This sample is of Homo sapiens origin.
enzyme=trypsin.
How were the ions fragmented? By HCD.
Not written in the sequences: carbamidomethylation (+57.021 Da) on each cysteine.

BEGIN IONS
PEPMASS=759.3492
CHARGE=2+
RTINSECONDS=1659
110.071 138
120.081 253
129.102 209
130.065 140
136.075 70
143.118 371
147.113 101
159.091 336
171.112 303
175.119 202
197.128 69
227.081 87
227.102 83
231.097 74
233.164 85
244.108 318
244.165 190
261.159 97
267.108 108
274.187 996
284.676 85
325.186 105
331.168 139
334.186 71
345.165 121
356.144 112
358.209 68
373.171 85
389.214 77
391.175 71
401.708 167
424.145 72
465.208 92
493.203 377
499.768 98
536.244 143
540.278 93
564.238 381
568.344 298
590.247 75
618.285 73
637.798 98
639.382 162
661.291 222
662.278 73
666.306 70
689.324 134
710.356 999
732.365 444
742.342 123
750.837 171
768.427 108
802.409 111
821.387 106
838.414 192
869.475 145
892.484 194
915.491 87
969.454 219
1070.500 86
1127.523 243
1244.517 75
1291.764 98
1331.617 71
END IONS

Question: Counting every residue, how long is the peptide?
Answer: Residue count: 13.

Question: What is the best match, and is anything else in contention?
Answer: WGFGTMQPSHDVR 0.99

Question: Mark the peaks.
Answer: 110.071 = immonium H | 120.081 = immonium F | 159.091 = immonium W | 175.119 = y1 | 244.108 = b2 | 274.187 = y2 | 389.214 = y3 | 391.175 = b3 | 536.244 = internal-PSHDV | 637.798 = y11++ | 662.278 = b6-H2O | 666.306 = y12++ | 710.356 = y6 | 750.837 = precursor-NH3++ | 821.387 = y7-NH3 | 838.414 = y7 | 969.454 = y8 | 1070.500 = y9 | 1127.523 = y10 | 1244.517 = b11 | 1331.617 = y12

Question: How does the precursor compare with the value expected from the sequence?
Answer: The deviation from the calculated m/z of 759.3513 is -2.8 ppm.

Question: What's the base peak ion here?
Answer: Peak m/z 710.356 -> y6: the last 6 residues (PSHDVR), charge 1+.

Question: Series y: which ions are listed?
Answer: y1, y2, y3, y6, y7, y8, y9, y10, y11 and y12.